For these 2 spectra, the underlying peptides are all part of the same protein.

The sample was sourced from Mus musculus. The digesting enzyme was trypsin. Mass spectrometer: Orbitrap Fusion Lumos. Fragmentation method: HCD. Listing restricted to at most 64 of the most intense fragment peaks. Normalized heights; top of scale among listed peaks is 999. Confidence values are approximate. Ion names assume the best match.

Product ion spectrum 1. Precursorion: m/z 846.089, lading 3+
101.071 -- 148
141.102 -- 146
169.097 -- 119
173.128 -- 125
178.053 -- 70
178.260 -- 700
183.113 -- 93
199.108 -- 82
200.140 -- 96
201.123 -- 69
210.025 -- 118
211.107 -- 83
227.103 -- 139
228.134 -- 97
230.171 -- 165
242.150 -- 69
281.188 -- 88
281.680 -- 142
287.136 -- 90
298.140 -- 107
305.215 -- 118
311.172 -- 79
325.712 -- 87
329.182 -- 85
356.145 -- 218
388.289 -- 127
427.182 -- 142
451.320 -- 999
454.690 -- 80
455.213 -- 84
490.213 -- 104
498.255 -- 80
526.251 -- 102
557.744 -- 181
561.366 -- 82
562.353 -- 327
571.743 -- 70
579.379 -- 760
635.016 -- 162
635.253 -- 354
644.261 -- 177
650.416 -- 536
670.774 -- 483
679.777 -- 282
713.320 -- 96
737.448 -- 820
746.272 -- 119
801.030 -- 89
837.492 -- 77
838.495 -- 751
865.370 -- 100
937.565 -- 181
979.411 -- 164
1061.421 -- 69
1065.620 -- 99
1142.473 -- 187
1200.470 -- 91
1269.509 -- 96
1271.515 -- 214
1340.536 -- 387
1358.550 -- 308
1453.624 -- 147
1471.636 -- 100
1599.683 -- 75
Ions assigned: y1 = 451.320, y2 = 579.379, y3 = 650.416, y3++ = 325.712, y4 = 737.448, y5 = 838.495, y6 = 937.565, y7 = 1065.620, b2 = 169.097, b3 = 298.140, b4 = 427.182, b5 = 526.251, b8 = 865.370, b9 = 979.411, b9++ = 490.213, b10 = 1142.473, b10++ = 571.743, b11 = 1271.515, b12 = 1358.550, b12++ = 679.777, b13 = 1471.636, b14 = 1599.683, y2-H2O = 561.366, y2-NH3 = 562.353, y2-NH3++ = 281.680, b12-H2O = 1340.536, b12-H2O++ = 670.774, b13-H2O = 1453.624, a2 = 141.102, a5 = 498.255, int SI-CO = 173.128, int SI-H2O = 183.113, int PE-CO = 199.108, int QV-CO = 200.140, int SI = 201.123, int PE = 227.103, int QV = 228.134, int IQ = 242.150, int SAQ = 287.136, int SIQ-H2O = 311.172, int SIQ = 329.182, int PEE = 356.145, int PEEV = 455.213, imm Q = 101.071, cleaved tag = 305.215
Ranked matches:
- APEEVSDHNYESIQVTSAQK(tmtpro) (almost certain)

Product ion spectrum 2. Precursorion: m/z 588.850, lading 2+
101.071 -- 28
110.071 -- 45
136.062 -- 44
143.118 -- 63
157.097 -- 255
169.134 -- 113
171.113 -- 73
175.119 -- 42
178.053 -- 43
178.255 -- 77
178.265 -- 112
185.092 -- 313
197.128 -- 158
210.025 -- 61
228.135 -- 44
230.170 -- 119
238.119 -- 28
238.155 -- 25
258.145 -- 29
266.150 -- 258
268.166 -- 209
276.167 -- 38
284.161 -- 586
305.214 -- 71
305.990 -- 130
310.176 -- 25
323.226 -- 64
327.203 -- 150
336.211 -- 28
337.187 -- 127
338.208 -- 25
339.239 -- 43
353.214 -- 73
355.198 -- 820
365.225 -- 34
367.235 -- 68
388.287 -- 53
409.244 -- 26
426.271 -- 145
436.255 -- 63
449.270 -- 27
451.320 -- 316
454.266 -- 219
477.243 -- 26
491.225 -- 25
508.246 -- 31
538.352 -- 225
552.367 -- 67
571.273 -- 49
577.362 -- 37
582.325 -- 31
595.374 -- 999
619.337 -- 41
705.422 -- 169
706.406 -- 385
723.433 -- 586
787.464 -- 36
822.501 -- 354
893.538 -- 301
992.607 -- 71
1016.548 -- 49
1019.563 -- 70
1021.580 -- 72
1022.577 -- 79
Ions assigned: y1 = 451.320, y2 = 538.352, y3 = 595.374, y4 = 723.433, y5 = 822.501, y6 = 893.538, y7 = 992.607, b2 = 185.092, b3 = 284.161, b4 = 355.198, b5 = 454.266, b6 = 582.325, y3-H2O = 577.362, y4-H2O = 705.422, y4-NH3 = 706.406, y4-H2O++ = 353.214, b3-H2O = 266.150, b4-H2O = 337.187, b5-H2O = 436.255, a2 = 157.097, a4 = 327.203, a5 = 426.271, int VA-CO = 143.118, int PV-CO = 169.134, int VA = 171.113, int PV = 197.128, int VQ = 228.135, int PVA = 268.166, int PVAV = 367.235, imm Q = 101.071, cleaved tag = 305.214
Ranked matches:
- SPVAVQGSK(tmtpro) (almost certain)

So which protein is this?
Delta(3,5)-Delta(2,4)-dienoyl-CoA isomerase, mitochondrial (Ech1, O35459).

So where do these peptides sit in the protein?
APEEVSDHNYESIQVTSAQK (45-64), SPVAVQGSK (267-275).

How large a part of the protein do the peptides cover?
Together they cover 29 out of 327 residues (9%).